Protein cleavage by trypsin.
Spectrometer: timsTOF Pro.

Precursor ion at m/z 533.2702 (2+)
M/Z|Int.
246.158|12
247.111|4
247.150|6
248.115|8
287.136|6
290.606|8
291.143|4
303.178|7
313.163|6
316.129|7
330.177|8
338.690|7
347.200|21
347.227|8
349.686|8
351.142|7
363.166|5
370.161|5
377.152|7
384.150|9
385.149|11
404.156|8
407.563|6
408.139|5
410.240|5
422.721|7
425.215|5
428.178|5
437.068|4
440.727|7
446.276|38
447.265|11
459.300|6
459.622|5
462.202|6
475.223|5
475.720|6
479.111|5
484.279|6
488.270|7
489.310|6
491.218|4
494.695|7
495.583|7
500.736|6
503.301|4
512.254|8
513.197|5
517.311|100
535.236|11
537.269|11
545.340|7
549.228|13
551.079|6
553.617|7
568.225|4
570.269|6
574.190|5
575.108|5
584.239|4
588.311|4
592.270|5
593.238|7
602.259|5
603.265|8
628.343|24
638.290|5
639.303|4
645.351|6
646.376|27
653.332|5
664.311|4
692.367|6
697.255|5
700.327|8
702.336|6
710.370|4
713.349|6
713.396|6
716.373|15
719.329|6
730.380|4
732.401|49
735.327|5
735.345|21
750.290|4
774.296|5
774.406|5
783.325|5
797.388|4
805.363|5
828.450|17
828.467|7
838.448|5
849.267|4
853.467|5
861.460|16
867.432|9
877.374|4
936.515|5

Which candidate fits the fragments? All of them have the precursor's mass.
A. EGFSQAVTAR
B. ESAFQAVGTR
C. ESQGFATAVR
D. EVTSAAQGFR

The answer is EGFSQAVTAR, option A. b and y ions matched in the spectrum: 7 for A, 1 for B, 3 for C and 0 for D.

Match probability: 99%
Annotation: 517.311 [y5]; 732.401 [y7]; 446.276 [y4]; 628.343 [y6-NH3]; 347.200 [y3]; 861.460 [y8-H2O]; 549.228 [b5]; 246.158 [y2]; 330.177 [y3-NH3]; 316.129 [b3-H2O]; 287.136 [int(SQA)]; 719.329 [b7]; 602.259 [b6-H2O]; 363.166 [int(FSQ)]